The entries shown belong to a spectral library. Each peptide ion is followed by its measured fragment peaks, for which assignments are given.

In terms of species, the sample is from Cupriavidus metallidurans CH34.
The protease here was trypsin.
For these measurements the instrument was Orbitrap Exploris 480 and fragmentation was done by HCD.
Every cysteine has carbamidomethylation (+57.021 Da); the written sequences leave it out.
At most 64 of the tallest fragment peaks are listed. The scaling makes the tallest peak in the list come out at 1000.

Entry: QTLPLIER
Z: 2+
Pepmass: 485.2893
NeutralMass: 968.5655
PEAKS
110.071	280
120.081	428
129.065	65
129.102	528
130.086	93
136.076	172
143.118	153
144.081	136
147.113	272
148.508	62
157.133	452
159.076	79
159.092	143
172.111	90
175.119	465 [y1+]
183.148	120
184.108	148
185.128	315
187.143	77
194.093	133
199.181	123
201.123	167
211.144	135
212.102	173 [b2-H2O+]
227.175	104
229.117	93
230.114	96 [b2+]
240.135	96
242.149	169
246.182	107
249.087	373
297.154	69
307.177	118
314.195	182 [y5++]
325.190	94 [b3-H2O+]
340.148	98
357.173	71
417.247	151 [y3+]
439.262	74
446.261	171
467.790	101
476.284	95 [prec-H2O++]
501.318	76
510.262	85
530.329	158 [y4+]
545.329	223
610.348	95
627.381	1000 [y5+]
656.363	194
673.391	295
740.470	229 [y6+]
771.468	87
786.473	162
791.398	91
857.486	196
873.438	90
Probability: 99%

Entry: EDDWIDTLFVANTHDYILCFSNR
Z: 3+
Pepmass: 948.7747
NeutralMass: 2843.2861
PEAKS
199.070	128
199.108	173
201.124	152
214.117	129
215.139	153
227.067	207 [b2-H2O+]
227.103	204
228.134	245
230.114	155
233.165	174
235.106	134
274.121	159
274.187	165
302.097	1000
303.105	145
312.156	175 [int. IDT-H2O]
330.165	266 [int. IDT]
342.092	262 [b3-H2O+]
360.104	444 [b3+]
376.192	188 [y3+]
401.165	266
407.229	124
477.236	149 [int. DTLF]
500.175	525
519.795	258
520.308	132
528.166	155 [b4-H2O+]
548.230	190
744.358	154
796.381	257 [y6+]
797.362	280 [y13-NH3++]
805.873	141 [y13++]
806.373	177 [y13++ isotope]
812.481	126
835.426	141
855.392	149 [y14++]
886.430	133
909.456	238 [y7+]
929.447	208
985.477	130 [y16++]
1036.500	135
1038.599	650
1040.589	206
1072.533	422 [y8+]
1073.518	139
1093.537	128 [y18++]
1094.021	208
1106.602	164
1113.613	167
1128.560	137
1187.550	364 [y9+]
1189.580	147
1208.674	128
1264.686	529
1317.662	153
1324.622	284 [y10+]
1378.733	163
1380.732	146
1416.277	138
1425.653	171 [y11+]
1540.708	244
1610.746	305 [y13+]
1611.733	376
1709.839	141 [y14+]
Probability: 90%